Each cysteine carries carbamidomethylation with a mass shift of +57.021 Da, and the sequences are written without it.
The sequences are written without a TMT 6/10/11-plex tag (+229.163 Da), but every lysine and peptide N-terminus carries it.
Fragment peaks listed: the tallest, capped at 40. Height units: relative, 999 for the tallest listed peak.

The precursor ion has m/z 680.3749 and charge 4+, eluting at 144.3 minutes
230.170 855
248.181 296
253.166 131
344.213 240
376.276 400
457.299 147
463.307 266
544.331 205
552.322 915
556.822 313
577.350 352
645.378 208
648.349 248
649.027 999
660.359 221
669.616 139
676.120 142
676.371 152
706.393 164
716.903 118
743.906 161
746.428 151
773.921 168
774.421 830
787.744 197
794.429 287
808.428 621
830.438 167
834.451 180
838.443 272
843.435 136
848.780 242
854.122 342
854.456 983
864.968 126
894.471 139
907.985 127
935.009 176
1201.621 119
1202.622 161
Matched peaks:
whole tag 230.170
b1 344.213
y1 376.276
b2 457.299
y2 463.307
b3 544.331
y7++ 552.322
y3 577.350
b4 645.378
y14+++ 649.027
y9++ 660.359
precursor-NH3++++ 676.120
precursor-NH3++++ iso1 676.371
y4 706.393
y10++ 716.903
b11++ 743.906
a5 746.428
y11++ 773.921
b5 774.421
b12++ 808.428
y5 834.451
y12++ 838.443
b13++ 864.968
y13-NH3++ 907.985
Call: NLSTEIRENLSELRQENSK, 99%
Elemental formula: C108[13C]8H198N32[15N]2O40
Precursor mass error: -0.3 ppm
Bond coverage: 17 of 18
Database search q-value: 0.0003
Source protein: Transmembrane channel-like protein 5 (TMC5, Q6UXY8)
Species: Homo sapiens
Residues the ladder does not order: I6-R7

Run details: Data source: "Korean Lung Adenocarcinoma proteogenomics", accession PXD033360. Sample origin: Homo sapiens. Conditions of this sample: material: lung tissue; clinical group: never-smoker lung adenocarcinoma without EGFR or ALK alteration; extract: tryptic peptides, high-pH reversed-phase fraction, global proteome; fraction: 11. Proteolysis was carried out with trypsin. Acquisition: HCD on Q Exactive.